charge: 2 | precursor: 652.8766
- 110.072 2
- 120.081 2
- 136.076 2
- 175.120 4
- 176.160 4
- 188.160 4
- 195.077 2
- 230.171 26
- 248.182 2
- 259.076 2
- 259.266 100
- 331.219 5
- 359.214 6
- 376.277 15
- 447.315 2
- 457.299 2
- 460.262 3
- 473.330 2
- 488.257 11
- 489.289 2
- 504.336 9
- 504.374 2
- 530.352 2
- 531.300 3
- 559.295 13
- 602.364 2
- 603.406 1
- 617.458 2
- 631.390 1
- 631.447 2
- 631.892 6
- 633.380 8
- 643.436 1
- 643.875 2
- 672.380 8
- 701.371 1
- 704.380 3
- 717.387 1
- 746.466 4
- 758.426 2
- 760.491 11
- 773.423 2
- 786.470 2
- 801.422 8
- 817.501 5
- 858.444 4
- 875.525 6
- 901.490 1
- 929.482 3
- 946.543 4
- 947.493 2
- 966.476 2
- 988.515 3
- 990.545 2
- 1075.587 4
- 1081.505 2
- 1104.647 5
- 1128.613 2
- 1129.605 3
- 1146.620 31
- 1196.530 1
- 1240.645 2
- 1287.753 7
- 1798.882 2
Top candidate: (+229.16)-EEAIEGAK(+229.16)
Probability correct: 99%
Mods: a TMT 6/10/11-plex tag on the N-terminus and a TMT 6/10/11-plex tag on K8 | Share of listed intensity explained: 37% | Protein: Uncharacterized protein YdcI (ydcI, O31489) | Position in protein: 158-165 | Species: Bacillus subtilis | Neutral mass: 1303.739 Da
Peak annotations: intact tag = 230.171 | a1 = 331.219 | b1 = 359.214 | y1 = 376.277 | y2 = 447.315 | a2 = 460.262 | b2 = 488.257 | y3 = 504.336 | a3 = 531.300 | b3 = 559.295 | y4 = 633.380 | precursor-H2O 2+ = 643.875 | b4 = 672.380 | y5 = 746.466 | a5 = 773.423 | b5 = 801.422 | y6 = 817.501 | b6 = 858.444 | a7 = 901.490 | b7 = 929.482 | y7 = 946.543

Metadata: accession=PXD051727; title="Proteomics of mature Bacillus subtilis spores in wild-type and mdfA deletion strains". The origin of the sample is Bacillus subtilis PY79. Sample conditions: strain: PY79; material: mature spores; extract: high pH reversed-phase peptide fraction; fraction: 1. Protease for the digest: trypsin. For these measurements the instrument was Orbitrap Fusion.